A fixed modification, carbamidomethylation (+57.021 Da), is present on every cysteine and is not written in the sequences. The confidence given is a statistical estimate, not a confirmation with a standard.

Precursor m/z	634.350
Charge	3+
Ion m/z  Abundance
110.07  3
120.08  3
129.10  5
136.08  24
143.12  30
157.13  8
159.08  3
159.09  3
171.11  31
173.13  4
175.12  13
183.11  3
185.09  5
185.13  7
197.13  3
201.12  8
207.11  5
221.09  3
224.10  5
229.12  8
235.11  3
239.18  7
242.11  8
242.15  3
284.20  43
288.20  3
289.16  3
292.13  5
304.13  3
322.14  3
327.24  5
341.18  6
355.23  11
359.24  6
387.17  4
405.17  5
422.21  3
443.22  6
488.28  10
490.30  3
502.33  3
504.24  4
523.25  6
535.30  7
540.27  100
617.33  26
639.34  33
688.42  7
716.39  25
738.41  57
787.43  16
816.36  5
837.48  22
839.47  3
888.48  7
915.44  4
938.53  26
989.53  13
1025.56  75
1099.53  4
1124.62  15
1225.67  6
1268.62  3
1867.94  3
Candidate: GLLAYGTTVSTVVVPHMR [99%]
Monoisotopic mass: 1900.0241 Da | Explained intensity: 72% | Bonds covered: 13 of 17 | Source protein: RNA-binding protein, putative (Tb11.01.5690, Q382C7) | Neutral mass: 1900.028 Da | Residues whose order the peaks leave open: G1-L2, Y5-T7, H16-M17
Fragment ions:
ion	m/z
y1	175.12
y3	443.22
y4	540.27
y5	639.34
y6	738.41
y7	837.48
y8	938.53
y9	1025.56
y10	1124.62
y11	1225.67
b2	171.11
b3	284.20
b4	355.23
y4-NH3	523.25
a2	143.12
a4	327.24
int LA-CO	157.13
int GT	159.08
int TV-CO	173.13
int TV-H2O	183.11
int LA	185.13
int VP	197.13
int TV	201.12
int AY-CO	207.11
int YG	221.09
int AY	235.11
int AYG	292.13
int YGT-H2O	304.13
int YGT	322.14
imm H	110.07
imm Y	136.08

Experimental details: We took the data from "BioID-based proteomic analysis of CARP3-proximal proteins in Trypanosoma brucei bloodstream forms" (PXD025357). The analysed material came from Trypanosoma brucei. Conditions of this sample: material: cells; time: bloodstream form. Proteins were cut into peptides with trypsin. The spectra were recorded on Q Exactive. The software merged each recognised isotope cluster into one peak at charge 1.